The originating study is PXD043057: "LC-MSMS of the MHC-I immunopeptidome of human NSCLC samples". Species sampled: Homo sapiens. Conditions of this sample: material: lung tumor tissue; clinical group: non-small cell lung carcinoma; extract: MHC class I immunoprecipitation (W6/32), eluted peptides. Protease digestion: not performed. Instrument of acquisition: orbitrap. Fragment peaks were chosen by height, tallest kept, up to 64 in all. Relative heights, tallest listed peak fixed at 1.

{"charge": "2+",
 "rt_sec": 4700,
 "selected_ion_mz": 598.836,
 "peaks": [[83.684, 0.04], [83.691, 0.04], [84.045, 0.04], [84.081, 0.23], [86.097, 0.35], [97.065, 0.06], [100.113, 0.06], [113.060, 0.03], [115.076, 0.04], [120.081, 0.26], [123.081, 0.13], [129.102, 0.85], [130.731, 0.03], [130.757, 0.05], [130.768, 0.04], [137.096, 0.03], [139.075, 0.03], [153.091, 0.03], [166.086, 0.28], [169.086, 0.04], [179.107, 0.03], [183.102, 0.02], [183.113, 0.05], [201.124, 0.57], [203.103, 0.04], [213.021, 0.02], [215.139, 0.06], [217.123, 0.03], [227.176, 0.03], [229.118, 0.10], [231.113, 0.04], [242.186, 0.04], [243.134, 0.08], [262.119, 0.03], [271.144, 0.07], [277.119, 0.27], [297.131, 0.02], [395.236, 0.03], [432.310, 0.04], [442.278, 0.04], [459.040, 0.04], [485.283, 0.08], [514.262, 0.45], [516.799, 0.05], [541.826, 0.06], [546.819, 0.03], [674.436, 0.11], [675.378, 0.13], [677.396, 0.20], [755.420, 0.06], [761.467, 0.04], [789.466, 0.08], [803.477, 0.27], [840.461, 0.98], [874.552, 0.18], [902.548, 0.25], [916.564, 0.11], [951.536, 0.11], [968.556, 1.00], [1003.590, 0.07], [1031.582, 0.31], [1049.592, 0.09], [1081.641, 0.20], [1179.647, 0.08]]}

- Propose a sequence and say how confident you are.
  DLKYRILEF - 99%

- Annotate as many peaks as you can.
  968.556 y7, 840.461 y6, 201.124 a2, 86.097 immonium L/I, 1031.582 b8, 166.086 y1, 277.119 y2-H2O, 120.081 immonium F, 902.548 b7, 84.081 immonium K-NH3, 677.396 y5, 1081.641 y8, 874.552 a7, 951.536 y7-NH3, 229.118 b2, 243.134 internal LE, 789.466 b6, 1003.590 a8, 215.139 internal LE-CO, 761.467 a6, 84.045 immonium E-H2O, 242.186 internal LK, 395.236 b6++, 227.176 internal IL

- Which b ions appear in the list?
  b2, b6, b7 and b8.

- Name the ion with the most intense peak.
  The peak at m/z 968.556 is assigned to y7, which represents the last 7 residues (KYRILEF), charge 1+.

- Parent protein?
  Proto-oncogene tyrosine-protein kinase ROS (ROS1, P08922), residues 1502 to 1510.